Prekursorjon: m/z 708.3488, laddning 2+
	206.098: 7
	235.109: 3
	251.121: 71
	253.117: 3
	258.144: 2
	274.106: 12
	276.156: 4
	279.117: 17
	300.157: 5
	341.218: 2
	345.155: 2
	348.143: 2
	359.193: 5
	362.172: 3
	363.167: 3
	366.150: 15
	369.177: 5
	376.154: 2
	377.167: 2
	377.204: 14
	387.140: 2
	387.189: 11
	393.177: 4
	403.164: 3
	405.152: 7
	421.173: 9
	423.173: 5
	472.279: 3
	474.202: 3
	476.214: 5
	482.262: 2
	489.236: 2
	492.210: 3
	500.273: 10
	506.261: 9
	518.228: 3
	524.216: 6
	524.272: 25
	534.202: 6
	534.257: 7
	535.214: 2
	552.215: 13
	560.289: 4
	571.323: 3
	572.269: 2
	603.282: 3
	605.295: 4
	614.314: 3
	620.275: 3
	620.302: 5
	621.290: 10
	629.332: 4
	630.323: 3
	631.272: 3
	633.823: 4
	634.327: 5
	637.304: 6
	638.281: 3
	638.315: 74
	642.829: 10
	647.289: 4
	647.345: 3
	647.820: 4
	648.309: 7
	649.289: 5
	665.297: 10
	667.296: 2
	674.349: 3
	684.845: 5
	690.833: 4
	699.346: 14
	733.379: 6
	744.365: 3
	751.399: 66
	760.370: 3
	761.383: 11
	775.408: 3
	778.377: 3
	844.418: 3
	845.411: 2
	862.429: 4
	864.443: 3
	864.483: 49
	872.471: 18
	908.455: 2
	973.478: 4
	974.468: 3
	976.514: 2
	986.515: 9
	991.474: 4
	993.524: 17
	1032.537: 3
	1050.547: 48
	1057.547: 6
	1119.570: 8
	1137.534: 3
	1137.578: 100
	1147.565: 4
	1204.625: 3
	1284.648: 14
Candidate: MFSGELINFTEK (prob. 0.99)
Modified residues: none
Formula: C64H98N14O20S
Monoisotopic mass: 1414.6803 Da
Precursor error: +2.0 ppm
Share of listed intensity explained: 75%
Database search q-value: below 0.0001
Precursor neutral mass: 1414.683 Da
Peak annotations: 276.156 y2, 377.204 y3, 524.272 y4, 638.315 y5, 751.399 y6, 864.483 y7, 993.524 y8, 1050.547 y9, 1137.578 y10, 1284.648 y11, 642.829 y11++, 279.117 b2, 366.150 b3, 423.173 b4, 552.215 b5, 665.297 b6, 778.377 b7, 258.144 y2-H2O, 359.193 y3-H2O, 506.261 y4-H2O, 620.302 y5-H2O, 621.290 y5-NH3, 1032.537 y9-H2O, 1119.570 y10-H2O, 560.289 y10-H2O++, 633.823 y11-H2O++, 534.202 b5-H2O, 647.289 b6-H2O, 760.370 b7-H2O, 251.121 a2, 524.216 a5, 637.304 a6, 699.346 precursor-H2O++, 235.109 int. FS, 274.106 int. SGE, 300.157 int. GEL, 341.218 int. LIN, 345.155 int. NFT-H2O, 363.167 int. NFT, 387.189 int. SGEL, 421.173 int. FSGE, 492.210 int. NFTE, 634.327 y11-H2O++ M+1

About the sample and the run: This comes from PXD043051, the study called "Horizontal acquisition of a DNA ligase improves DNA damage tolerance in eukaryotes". Sample origin: Adineta vaga. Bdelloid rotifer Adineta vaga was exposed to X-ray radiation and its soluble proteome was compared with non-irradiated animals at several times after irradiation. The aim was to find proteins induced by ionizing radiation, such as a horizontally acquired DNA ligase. Conditions of this sample: material: whole animal soluble protein extract. Enzymatic digestion was performed using trypsin. Measurements were performed with timsTOF Pro as the instrument.